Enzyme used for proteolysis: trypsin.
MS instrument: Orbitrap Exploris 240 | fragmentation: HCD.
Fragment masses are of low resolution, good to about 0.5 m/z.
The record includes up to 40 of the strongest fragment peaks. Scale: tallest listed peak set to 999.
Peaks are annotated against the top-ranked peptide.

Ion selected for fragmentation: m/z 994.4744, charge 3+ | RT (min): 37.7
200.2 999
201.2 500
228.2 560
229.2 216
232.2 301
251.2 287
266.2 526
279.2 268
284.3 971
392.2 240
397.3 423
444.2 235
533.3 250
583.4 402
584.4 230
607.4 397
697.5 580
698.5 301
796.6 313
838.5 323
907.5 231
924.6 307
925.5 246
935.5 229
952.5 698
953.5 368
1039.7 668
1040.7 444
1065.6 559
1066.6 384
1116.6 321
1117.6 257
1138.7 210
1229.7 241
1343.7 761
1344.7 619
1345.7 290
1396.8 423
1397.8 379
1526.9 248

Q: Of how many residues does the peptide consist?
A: 26 residues in total.

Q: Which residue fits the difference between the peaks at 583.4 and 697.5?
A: gap=114.1; residue=asparagine (N); residue mass=114.0

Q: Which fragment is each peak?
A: 200.2 (a2) | 284.3 (y2) | 1343.7 (b12) | 952.5 (b9) | 1039.7 (y8) | 1344.7 (b12 isotope) | 697.5 (y5) | 228.2 (b2) | 1065.6 (b10) | 266.2 (y2-H2O) | 1040.7 (y8 isotope) | 397.3 (y3) | 1396.8 (y12) | 583.4 (y4) | 607.4 (b5) | 1066.6 (b10 isotope) | 1397.8 (y12 isotope) | 953.5 (b9 isotope) | 838.5 (b8) | 796.6 (y6) | 924.6 (y7) | 698.5 (y5 isotope) | 533.3 (b10++) | 907.5 (y7-NH3) | 935.5 (b9-NH3) | 1138.7 (y9)

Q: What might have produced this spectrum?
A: NLNQHSGSNLYDIEGSNVDQVNWLHK
Conf.: 99%
Competing matches: nothing close

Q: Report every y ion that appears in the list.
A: y2, y3, y4, y5, y6, y7, y8, y9 and y12.